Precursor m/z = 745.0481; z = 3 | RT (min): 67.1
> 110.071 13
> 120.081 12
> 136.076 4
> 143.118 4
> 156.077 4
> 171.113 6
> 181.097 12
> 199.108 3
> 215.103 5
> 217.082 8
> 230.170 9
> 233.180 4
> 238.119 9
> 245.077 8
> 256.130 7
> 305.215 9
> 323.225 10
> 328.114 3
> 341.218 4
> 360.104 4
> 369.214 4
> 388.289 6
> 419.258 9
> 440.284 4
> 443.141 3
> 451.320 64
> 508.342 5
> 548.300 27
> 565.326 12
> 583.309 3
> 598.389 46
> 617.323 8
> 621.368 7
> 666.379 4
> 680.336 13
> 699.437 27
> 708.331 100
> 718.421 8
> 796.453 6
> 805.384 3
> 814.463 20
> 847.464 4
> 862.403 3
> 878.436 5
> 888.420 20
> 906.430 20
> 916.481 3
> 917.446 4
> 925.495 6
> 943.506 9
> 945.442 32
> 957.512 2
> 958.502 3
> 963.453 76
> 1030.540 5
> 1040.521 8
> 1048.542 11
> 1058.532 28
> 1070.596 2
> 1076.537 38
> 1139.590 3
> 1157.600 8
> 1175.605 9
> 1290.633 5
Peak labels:
- y1, 451.32
- y2, 598.39
- y3, 699.44
- y4, 814.46
- y5, 943.51
- y6, 1058.53
- y7, 1157.60
- b1, 419.26
- b2, 548.30
- b3, 708.33
- b4, 805.38
- b5, 906.43
- b6, 963.45
- b7, 1076.54
- b8, 1175.61
- b9, 1290.63
- y3-18(2+), 341.22
- y4-18, 796.45
- y5-18, 925.50
- y6-18, 1040.52
- y7-18, 1139.59
- b5-18, 888.42
- b6-18, 945.44
- a3, 680.34
- a5, 878.44
- a7, 1048.54
- int(GL-28), 143.12
- int(GL), 171.11
- int(PT-18), 181.10
- int(PT), 199.11
- int(VD), 215.10
- int(DT), 217.08
- int(PTG-18), 238.12
- int(DE), 245.08
- int(PTG), 256.13
- int(DED), 360.10
- int(PTGL), 369.21
- int(PTGLVD), 583.31
- F immonium, 120.08
- cleaved tag, 305.22
Interpretation: (tmtpro)-NEC(cam)PTGLVDEDTFK(tmtpro) 99%
Share of listed intensity explained: 84% | Backbone bonds with an ion: 13 of 13 | Taxon: Rattus norvegicus | Measured neutral mass: 2232.122 Da

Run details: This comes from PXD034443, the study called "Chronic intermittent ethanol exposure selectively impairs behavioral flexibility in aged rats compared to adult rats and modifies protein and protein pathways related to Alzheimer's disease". The sample is from Rattus norvegicus. Recorded for this sample: material: hippocampus; time: young adult (8 weeks old at start); tmt mix: ethanol gavage and water gavage rats; fraction: 14. The sample was digested using trypsin. Spectra from Q Exactive HF.